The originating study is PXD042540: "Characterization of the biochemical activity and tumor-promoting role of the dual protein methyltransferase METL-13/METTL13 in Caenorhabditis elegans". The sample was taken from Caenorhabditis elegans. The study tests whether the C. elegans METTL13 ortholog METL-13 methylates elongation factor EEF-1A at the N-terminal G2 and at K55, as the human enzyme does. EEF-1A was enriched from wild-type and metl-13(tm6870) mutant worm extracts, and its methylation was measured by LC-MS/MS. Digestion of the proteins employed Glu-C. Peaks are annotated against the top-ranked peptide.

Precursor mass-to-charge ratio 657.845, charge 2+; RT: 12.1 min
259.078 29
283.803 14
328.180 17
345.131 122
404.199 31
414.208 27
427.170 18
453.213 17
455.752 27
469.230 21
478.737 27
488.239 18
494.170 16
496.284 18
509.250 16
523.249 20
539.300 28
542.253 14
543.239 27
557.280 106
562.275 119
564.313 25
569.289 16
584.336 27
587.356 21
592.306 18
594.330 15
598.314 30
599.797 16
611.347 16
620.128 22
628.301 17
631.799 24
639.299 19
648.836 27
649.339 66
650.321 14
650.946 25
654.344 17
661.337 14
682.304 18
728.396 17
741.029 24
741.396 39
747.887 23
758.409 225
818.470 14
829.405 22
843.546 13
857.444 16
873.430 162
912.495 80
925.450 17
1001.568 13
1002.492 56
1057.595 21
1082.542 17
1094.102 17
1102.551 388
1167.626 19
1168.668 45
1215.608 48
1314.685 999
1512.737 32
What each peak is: y5 = 562.275, y11-NH3++ = 599.797, int PVSAKQ = 611.347, precursor-H2O++ = 648.836, precursor-NH3++ = 649.339, b6 = 654.344, y7 = 758.409, y8 = 873.430, y10 = 1102.551, b11 = 1167.626, y11 = 1215.608, precursor = 1314.685
Proposed peptides: {"VITQDPVSAKQE": "very high"}
Modifications: none | Matched intensity: 60% | Species: Caenorhabditis elegans | Residues the ladder does not order: T3-Q4, S8-Q11